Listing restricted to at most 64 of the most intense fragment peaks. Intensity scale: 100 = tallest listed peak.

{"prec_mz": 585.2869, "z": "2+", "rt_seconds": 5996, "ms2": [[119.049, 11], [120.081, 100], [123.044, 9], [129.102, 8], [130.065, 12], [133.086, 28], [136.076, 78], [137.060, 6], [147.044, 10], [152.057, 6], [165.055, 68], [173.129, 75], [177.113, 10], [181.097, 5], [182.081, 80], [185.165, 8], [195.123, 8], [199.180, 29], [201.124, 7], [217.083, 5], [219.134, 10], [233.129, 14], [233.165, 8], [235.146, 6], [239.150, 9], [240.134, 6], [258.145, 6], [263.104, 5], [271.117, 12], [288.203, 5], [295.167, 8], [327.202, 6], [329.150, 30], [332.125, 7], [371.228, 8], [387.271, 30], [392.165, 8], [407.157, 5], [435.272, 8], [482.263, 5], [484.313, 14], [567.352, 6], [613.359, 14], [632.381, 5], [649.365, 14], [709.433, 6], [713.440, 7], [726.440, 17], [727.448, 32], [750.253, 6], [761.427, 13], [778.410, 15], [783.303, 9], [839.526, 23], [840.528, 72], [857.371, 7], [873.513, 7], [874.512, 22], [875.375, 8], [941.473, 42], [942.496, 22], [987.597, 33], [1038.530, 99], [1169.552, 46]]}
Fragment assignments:
ion	m/z
y3+ +IRV	387.271
y5+ +FD	649.365
y6+ +E	778.410
y7+ +Y	941.473
y8+ +P	1038.530
b3+ +MPY	392.165
b6+ +EFD	783.303
imm F	120.081
imm Y	136.076
Ranking:
#1 MPYEFDIRV	secure, 99%
Mods: none; Molecular formula: C54H80N12O15S; Precursor error: +0.5 ppm; Intensity explained: 30%; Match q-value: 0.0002; Taxon: Homo sapiens; Measured neutral mass: 1168.559 Da; Residues the ladder does not order: F5-D6, I7-V9
Apparently also in the isolation window: LLEKEILFY, charge 2, m/z 584.34; its peaks: y1+ 182.081, y2+ 329.150, b4+ 484.313, b5+ 613.359, b6+ 726.440, b7+ 839.526

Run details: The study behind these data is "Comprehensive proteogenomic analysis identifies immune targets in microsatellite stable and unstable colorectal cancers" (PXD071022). Sample organism: Homo sapiens. Conditions of this sample: material: primary tumor tissue (rectum); clinical group: rectum adenocarcinoma; extract: HLA class I peptides (W6/32 immunoprecipitation). Protease treatment was omitted before the peptides were measured. Instrument for these spectra: Orbitrap Ascend.